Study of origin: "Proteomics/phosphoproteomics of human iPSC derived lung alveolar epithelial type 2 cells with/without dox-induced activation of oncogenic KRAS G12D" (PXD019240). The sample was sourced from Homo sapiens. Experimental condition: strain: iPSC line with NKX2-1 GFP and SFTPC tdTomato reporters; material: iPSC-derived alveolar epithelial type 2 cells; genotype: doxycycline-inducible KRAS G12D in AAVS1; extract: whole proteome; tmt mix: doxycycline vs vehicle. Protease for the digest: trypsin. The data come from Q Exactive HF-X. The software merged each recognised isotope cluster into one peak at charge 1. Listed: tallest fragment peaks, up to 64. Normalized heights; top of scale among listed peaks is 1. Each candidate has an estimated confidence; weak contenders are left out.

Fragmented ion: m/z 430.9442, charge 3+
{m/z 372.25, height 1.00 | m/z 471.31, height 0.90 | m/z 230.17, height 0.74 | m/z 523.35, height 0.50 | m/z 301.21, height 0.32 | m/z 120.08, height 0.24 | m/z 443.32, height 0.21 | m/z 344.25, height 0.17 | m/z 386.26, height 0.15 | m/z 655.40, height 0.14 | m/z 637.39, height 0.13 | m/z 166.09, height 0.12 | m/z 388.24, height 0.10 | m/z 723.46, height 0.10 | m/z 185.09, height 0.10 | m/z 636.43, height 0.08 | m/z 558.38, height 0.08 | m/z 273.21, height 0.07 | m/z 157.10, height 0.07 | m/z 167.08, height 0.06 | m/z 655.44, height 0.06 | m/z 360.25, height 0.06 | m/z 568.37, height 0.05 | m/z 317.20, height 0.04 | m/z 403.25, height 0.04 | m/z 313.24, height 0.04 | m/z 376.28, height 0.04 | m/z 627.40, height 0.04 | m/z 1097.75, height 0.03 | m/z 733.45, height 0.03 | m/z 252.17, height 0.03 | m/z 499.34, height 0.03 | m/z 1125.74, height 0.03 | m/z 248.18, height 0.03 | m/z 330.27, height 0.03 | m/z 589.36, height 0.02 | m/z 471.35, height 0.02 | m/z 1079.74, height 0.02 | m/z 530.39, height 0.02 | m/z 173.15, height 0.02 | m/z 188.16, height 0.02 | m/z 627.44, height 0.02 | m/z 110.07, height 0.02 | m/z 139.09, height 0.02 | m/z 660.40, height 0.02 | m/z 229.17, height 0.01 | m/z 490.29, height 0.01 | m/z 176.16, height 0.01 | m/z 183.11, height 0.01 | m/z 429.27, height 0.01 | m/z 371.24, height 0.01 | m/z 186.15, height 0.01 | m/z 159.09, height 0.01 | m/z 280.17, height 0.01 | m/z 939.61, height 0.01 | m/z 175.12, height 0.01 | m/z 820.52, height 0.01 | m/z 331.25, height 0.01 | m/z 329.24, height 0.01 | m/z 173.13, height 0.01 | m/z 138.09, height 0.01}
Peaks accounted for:
mz,ion
166.09,y1
523.35,y2
636.43,y3
723.46,y4
820.52,y5
301.21,b1
372.25,b2
471.31,b3
568.37,b4
655.40,b5
1125.74,b7
637.39,b5-H2O
273.21,a1
344.25,a2
443.32,a3
627.40,a5
1097.75,a7
157.10,int. PS-CO
167.08,int. PS-H2O
185.09,int. PS
471.35,int. IK(+229.16)
558.38,int. SIK(+229.16)
655.44,int. PSIK(+229.16)
120.08,imm(F)
230.17,tag ion
First choice: (+229.16)-AAVPSIK(+229.16)F
Confidence: 99%
Elemental formula: C56[13C]8H105N11[15N]2O14; Monoisotopic mass: 1289.8113 Da; Mass error: -0.4 ppm; Bond coverage: 7 of 7; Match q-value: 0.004; Protein match: Phosphoglycerate kinase 1 (PGK1, P00558); Position in protein: 42-49; Organism: Homo sapiens; Neutral mass: 1289.811 Da; Stretches of unproven order: none